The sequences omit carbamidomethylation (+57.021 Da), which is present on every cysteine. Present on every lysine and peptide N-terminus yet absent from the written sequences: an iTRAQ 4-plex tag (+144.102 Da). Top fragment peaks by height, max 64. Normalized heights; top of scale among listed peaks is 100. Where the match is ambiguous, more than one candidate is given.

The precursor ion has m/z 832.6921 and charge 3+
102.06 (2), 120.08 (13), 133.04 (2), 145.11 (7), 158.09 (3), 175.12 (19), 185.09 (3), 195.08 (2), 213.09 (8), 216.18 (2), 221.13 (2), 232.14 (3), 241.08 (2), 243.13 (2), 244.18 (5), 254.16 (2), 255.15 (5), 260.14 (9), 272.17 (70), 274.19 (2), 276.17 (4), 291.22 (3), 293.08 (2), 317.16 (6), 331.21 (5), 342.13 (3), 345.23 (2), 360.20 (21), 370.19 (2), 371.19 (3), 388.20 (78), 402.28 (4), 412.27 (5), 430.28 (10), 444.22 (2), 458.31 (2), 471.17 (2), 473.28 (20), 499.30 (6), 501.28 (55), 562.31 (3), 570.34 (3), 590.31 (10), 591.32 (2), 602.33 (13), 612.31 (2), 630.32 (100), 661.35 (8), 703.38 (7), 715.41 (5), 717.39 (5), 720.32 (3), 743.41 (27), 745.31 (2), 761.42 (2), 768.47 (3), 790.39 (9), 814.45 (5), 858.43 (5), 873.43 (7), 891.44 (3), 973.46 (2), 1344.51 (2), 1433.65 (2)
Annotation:
y1 +R	175.12
y2 +P	272.17
y6	745.31
y11	1344.51
b1 +V	244.18
b2 +S	331.21
b3 +V	430.28
b4 +C	590.31
b5 +A	661.35
b6 +E	790.39
b7 +T	891.44
y1-NH3	158.09
y2-H2O	254.16
y2-NH3	255.15
b3-H2O	412.27
b7-H2O	873.43
a1	216.18
a3	402.28
a4	562.31
internal PDE	342.13
internal PDEE	471.17
imm E	102.06
imm F	120.08
imm C(cam)	133.04
intact tag	145.11
Assignment: VSVCAETFNPDEEEEDNDPR (0.99)
PTMs: only the fixed ones; Chemical formula: C99[13C]3H154N27[15N]O43S; Precursor mass error: +1.1 ppm; Cleavages seen: 11 of 19; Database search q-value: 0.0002; Protein: cAMP-dependent protein kinase type II-alpha regulatory subunit (Prkar2a, P12367); Protein positions: 95-114; Residues the ladder does not order: F8-N9, P10-E14, E15-D18

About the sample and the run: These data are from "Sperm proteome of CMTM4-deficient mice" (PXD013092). Organism of origin: Mus musculus. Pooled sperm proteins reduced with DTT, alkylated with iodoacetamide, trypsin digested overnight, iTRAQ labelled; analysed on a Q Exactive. Digestion enzyme: trypsin. The peptides were measured on Q Exactive.